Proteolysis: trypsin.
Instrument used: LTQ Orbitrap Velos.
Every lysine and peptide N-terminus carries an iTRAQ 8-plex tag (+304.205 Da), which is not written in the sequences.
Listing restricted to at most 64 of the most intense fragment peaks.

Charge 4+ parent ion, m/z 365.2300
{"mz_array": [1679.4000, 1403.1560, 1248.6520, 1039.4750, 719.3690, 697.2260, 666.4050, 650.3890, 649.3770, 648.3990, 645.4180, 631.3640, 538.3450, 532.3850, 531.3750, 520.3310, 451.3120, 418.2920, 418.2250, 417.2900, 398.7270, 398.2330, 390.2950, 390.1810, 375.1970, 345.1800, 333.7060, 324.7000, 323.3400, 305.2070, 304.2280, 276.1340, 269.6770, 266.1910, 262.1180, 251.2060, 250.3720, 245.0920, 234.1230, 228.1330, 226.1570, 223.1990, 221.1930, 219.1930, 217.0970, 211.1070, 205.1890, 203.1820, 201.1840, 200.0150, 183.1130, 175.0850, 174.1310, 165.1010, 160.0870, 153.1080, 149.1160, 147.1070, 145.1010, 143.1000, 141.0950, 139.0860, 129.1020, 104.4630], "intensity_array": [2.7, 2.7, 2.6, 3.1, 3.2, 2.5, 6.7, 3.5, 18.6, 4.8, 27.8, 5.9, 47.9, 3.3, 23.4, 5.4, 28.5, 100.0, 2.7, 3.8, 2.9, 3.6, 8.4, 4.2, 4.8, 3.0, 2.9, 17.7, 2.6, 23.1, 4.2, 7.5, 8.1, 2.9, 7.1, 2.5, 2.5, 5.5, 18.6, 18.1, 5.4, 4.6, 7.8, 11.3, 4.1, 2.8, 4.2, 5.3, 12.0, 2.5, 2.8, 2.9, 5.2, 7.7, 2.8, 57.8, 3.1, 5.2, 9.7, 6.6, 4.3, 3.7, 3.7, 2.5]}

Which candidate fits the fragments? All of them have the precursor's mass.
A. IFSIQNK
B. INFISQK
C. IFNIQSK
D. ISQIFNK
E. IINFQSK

Selected: E, IINFQSK. Matching the b and y ions to the spectrum gives 2 for A, 4 for B, 6 for C, 2 for D and 8 for E.

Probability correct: 99%
Ion assignments: 418.2920 -> b1+ | 538.3450 -> y2+ | 451.3120 -> y1+ | 645.4180 -> b3+ | 531.3750 -> b2+ | 305.2070 -> cleaved tag | 234.1230 -> int NF-CO | 649.3770 -> y3-NH3+ | 228.1330 -> int IN | 324.7000 -> y3-H2O++ | 390.2950 -> a1+ | 269.6770 -> y2++ | 276.1340 -> int FQ | 262.1180 -> int NF | 666.4050 -> y3+ | 520.3310 -> y2-H2O+ | 226.1570 -> y1++ | 375.1970 -> int INF | 648.3990 -> y3-H2O+ | 398.2330 -> y4-H2O++ | 333.7060 -> y3++ | 398.7270 -> y4-NH3++